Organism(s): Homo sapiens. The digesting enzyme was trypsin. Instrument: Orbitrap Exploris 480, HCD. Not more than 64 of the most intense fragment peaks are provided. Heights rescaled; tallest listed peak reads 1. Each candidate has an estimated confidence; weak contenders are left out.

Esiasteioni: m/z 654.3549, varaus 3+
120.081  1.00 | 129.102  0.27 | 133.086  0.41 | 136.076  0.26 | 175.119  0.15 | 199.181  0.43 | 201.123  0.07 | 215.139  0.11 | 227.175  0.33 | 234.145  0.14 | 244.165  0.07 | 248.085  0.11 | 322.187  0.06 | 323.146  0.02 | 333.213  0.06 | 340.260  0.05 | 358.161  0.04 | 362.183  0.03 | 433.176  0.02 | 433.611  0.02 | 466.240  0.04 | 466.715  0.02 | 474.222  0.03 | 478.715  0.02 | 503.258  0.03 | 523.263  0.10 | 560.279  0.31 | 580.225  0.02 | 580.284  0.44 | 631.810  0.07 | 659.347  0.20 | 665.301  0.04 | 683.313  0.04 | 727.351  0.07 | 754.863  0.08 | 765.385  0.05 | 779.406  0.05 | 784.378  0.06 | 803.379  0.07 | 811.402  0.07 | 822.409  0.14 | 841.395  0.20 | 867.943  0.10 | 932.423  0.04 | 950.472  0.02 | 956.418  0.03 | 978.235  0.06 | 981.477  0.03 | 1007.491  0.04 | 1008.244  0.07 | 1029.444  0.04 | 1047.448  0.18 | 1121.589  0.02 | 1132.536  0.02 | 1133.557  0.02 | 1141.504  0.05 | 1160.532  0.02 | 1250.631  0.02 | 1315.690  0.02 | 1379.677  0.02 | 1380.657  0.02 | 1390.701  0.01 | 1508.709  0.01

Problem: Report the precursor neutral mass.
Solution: 1960.043 Da; that is (m/z − 1.00728) times 3.

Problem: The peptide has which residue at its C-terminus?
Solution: K = lysine.

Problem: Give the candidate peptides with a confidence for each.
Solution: LLLLEEEDLKDM[+15.9949]GIVSK - very strong, 99%

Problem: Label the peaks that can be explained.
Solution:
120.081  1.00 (?) | 129.102  0.27 (y1-H2O) | 133.086  0.41 (?) | 136.076  0.26 (?) | 175.119  0.15 (?) | 199.181  0.43 (a2) | 201.123  0.07 (?) | 215.139  0.11 (y4-NH3++) | 227.175  0.33 (b2) | 234.145  0.14 (y2) | 244.165  0.07 (?) | 248.085  0.11 (?) | 322.187  0.06 (?) | 323.146  0.02 (?) | 333.213  0.06 (y3) | 340.260  0.05 (b3) | 358.161  0.04 (internal-EDL) | 362.183  0.03 (?) | 433.176  0.02 (internal-DM[+15.9949]GI) | 433.611  0.02 (?) | 466.240  0.04 (?) | 466.715  0.02 (?) | 474.222  0.03 (?) | 478.715  0.02 (?) | 503.258  0.03 (?) | 523.263  0.10 (?) | 560.279  0.31 (?) | 580.225  0.02 (?) | 580.284  0.44 (?) | 631.810  0.07 (?) | 659.347  0.20 (?) | 665.301  0.04 (?) | 683.313  0.04 (?) | 727.351  0.07 (?) | 754.863  0.08 (y13++) | 765.385  0.05 (y7) | 779.406  0.05 (y14-CH4SO++) | 784.378  0.06 (?) | 803.379  0.07 (?) | 811.402  0.07 (y14++) | 822.409  0.14 (?) | 841.395  0.20 (?) | 867.943  0.10 (y15++) | 932.423  0.04 (?) | 950.472  0.02 (?) | 956.418  0.03 (?) | 978.235  0.06 (?) | 981.477  0.03 (?) | 1007.491  0.04 (?) | 1008.244  0.07 (?) | 1029.444  0.04 (?) | 1047.448  0.18 (?) | 1121.589  0.02 (y10) | 1132.536  0.02 (?) | 1133.557  0.02 (?) | 1141.504  0.05 (?) | 1160.532  0.02 (?) | 1250.631  0.02 (y11) | 1315.690  0.02 (?) | 1379.677  0.02 (y12) | 1380.657  0.02 (?) | 1390.701  0.01 (?) | 1508.709  0.01 (y13)

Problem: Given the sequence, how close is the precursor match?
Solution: Calc. m/z 654.3552, error -0.5 ppm.